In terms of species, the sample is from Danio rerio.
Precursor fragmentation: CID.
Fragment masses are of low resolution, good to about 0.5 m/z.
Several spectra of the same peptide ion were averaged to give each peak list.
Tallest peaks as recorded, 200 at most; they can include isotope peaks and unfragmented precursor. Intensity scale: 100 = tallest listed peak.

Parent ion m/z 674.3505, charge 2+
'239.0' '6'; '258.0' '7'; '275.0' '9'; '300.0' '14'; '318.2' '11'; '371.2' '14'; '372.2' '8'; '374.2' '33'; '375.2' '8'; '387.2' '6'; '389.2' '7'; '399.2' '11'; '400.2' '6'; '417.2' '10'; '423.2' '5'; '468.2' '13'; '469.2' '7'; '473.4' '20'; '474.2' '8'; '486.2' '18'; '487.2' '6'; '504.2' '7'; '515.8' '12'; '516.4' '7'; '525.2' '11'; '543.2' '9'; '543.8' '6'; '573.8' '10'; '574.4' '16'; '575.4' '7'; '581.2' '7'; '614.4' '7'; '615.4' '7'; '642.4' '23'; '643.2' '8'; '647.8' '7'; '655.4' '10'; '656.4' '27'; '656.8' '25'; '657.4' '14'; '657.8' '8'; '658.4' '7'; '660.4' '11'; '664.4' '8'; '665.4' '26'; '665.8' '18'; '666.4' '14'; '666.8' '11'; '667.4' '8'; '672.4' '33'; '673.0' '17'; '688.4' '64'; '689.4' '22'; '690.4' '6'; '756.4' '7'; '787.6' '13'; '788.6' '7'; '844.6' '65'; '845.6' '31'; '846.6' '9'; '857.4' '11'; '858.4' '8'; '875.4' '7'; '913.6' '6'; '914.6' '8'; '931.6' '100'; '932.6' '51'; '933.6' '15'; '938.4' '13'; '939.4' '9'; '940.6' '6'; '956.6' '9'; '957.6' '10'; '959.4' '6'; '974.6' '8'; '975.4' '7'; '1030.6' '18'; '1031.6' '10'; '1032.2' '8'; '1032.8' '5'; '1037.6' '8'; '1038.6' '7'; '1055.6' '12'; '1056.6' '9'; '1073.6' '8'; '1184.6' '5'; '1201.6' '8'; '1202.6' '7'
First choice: EGMVSGVNTVVQK - 99%
Elemental formula: C56H98N16O20S
Explained intensity: 58%
Residues whose order the peaks leave open: E1-M3
Matched peaks: 318.2: b3, 374.2: y3, 375.2: y3 iso1, 389.2: a4, 399.2: b4-H2O, 417.2: b4, 473.4: y4, 474.2: y4 iso1, 486.2: b5-H2O, 504.2: b5, 543.2: b6-H2O, 574.4: y5, 575.4: y5 iso1, 642.4: b7-H2O, 660.4: b7, 665.4: precursor-H2O^2+, 688.4: y6, 689.4: y6 iso1, 756.4: b8-H2O, 787.6: y7, 788.6: y7 iso1, 844.6: y8, 845.6: y8 iso1, 857.4: b9-H2O, 875.4: b9, 913.6: y9-H2O, 914.6: y9-NH3, 931.6: y9, 932.6: y9 iso1, 956.6: b10-H2O, 974.6: b10, 1030.6: y10, 1031.6: y10 iso1, 1055.6: b11-H2O, 1073.6: b11, 1184.6: b12-NH3, 1201.6: b12, 1202.6: b12 iso1